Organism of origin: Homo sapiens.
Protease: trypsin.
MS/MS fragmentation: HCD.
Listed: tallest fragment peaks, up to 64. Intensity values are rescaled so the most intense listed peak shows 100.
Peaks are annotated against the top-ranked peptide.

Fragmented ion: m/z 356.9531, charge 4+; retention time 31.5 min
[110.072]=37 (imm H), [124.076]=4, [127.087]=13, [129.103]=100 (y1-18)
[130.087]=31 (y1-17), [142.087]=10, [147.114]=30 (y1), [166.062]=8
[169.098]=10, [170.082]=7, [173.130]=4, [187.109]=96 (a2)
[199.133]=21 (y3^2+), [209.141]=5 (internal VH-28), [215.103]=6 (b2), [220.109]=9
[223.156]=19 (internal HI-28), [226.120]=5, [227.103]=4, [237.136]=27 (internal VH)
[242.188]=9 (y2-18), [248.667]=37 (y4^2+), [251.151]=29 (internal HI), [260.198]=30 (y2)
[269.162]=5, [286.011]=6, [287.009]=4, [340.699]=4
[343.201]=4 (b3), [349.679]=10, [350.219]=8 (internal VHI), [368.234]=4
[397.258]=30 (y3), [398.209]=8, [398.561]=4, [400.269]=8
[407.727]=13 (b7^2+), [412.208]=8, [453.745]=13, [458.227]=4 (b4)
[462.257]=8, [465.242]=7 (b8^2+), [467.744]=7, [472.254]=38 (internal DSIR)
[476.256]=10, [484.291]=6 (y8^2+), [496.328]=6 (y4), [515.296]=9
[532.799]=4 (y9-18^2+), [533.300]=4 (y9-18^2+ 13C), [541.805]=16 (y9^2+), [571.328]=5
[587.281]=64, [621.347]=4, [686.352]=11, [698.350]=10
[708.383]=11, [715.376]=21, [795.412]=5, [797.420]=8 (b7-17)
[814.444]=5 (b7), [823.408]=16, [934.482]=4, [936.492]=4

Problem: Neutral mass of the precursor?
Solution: The m/z less the proton mass (1.00728), all multiplied by 4, is 1423.783 Da.

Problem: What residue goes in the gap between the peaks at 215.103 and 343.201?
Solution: The two peaks differ by 128.098; this matches lysine (K), residue mass 128.095.

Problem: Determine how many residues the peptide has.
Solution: Number of residues: 12.

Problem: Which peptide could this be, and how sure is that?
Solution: DVKDSIRDVHIK, 99%

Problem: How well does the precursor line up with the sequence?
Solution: +3.5 ppm, based on a calculated m/z of 356.9519.

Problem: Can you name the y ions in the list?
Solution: y1, y2, y3, y4, y8 and y9.